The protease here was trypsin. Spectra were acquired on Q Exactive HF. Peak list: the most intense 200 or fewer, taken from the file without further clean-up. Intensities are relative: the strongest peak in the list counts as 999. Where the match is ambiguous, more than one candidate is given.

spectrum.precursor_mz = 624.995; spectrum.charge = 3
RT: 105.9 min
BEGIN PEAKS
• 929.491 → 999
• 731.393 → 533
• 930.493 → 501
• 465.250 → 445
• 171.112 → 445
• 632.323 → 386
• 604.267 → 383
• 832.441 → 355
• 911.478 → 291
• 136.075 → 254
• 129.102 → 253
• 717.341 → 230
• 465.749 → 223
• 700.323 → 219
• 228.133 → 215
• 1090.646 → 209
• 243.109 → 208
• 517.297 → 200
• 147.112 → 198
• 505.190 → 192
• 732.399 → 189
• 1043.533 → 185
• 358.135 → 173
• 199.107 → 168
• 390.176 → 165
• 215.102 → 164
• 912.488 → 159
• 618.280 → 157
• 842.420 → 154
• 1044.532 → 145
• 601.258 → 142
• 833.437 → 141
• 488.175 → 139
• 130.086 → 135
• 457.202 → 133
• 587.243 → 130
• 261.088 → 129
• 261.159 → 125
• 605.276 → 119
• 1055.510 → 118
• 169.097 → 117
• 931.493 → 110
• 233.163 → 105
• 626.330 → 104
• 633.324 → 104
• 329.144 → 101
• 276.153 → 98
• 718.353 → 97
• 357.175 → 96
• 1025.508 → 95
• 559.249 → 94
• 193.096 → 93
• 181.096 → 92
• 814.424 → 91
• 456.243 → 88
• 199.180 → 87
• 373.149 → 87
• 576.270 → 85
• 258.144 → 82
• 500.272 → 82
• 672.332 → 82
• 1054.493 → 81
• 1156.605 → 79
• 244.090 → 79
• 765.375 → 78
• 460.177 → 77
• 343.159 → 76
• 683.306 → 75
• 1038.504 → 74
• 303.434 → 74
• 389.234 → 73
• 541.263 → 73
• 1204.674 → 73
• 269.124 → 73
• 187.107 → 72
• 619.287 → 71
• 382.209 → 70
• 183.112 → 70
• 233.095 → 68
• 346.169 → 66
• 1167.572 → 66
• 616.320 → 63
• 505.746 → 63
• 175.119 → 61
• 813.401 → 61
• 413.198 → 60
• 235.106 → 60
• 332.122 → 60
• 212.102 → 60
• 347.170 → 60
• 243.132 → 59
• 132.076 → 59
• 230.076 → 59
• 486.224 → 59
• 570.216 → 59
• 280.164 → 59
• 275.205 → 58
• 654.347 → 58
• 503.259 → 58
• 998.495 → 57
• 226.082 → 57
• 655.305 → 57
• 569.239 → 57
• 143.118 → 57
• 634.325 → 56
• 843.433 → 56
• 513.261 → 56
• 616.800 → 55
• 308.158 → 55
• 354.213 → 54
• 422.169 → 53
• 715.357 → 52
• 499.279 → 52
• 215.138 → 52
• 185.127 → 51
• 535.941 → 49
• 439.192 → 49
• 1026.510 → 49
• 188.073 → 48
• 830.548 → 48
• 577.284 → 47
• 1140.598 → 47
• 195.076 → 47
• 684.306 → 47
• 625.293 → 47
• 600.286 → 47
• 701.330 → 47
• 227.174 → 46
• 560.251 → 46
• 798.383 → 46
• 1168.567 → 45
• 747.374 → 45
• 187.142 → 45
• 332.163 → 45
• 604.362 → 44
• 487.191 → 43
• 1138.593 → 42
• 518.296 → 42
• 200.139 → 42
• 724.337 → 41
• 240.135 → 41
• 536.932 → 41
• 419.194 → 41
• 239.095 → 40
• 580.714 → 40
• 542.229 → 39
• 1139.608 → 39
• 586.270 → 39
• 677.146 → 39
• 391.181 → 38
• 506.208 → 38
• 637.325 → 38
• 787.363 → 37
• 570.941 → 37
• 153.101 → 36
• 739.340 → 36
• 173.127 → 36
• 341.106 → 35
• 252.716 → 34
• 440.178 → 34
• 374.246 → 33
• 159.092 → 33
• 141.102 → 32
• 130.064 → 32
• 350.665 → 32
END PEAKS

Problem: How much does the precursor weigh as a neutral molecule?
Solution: 1871.963 Da; that is (m/z − 1.00728) times 3.

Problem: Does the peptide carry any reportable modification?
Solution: No reportable modification.

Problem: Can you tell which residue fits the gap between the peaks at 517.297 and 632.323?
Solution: gap=115.026; residue=aspartate (D); residue mass=115.027

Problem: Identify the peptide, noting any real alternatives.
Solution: VDNQFIINPTVDQLEK
Certainty: high

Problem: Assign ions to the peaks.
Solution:
- y8, 929.491
- y6, 731.393
- y8 M+1, 930.493
- y8++, 465.250
- int. PT-CO, 171.112
- y5, 632.323
- b5, 604.267
- y7, 832.441
- y8-H2O, 911.478
- y1-H2O, 129.102
- y8++ M+1, 465.749
- b6-NH3, 700.323
- int. IN, 228.133
- int. NQ, 243.109
- y4, 517.297
- y1, 147.112
- y6 M+1, 732.399
- y9, 1043.533
- int. DNQ, 358.135
- int. PT, 199.107
- int. NQF, 390.176
- b2, 215.102
- y8-H2O M+1, 912.488
- y9 M+1, 1044.532
- y7 M+1, 833.437
- y1-NH3, 130.086
- b4, 457.202
- b5-NH3, 587.243
- int. FI, 261.159
- y8 M+2, 931.493
- int. FI-CO, 233.163
- y5 M+1, 633.324
- b3, 329.144
- y2, 276.153
- int. DQL, 357.175
- int. PT-H2O, 181.096
- y7-H2O, 814.424
- y8-H2O++, 456.243
- int. II-CO, 199.180
- y2-H2O, 258.144
- y4-NH3, 500.272
- y10, 1156.605
- int. DQ, 244.090
- int. VDQ, 343.159
- y3, 389.234
- int. PTVDQ, 541.263
- a2, 187.107
- b7-NH3, 813.401
- int. NP, 212.102
- int. LE, 243.132
- int. DN, 230.076
- int. PTVDQL, 654.347
- int. NQFI, 503.259
- y5 M+2, 634.325
- y9-H2O++, 513.261
- y4-H2O, 499.279
- int. LE-CO, 215.138
- b4-H2O, 439.192
- b6-NH3 M+1, 701.330
- int. II, 227.174
- y10-H2O, 1138.593
- y4 M+1, 518.296
- int. IN-CO, 200.139
- int. NQF M+1, 391.181
- b4-NH3, 440.178

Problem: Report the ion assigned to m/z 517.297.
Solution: What appears at m/z 517.297 is y4, namely the last 4 residues (QLEK), charge 1+.

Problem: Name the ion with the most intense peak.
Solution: The peak at m/z 929.491 is the ion y8, which here means the last 8 residues (PTVDQLEK), charge 1+.

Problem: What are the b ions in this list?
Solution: b2, b3, b4 and b5.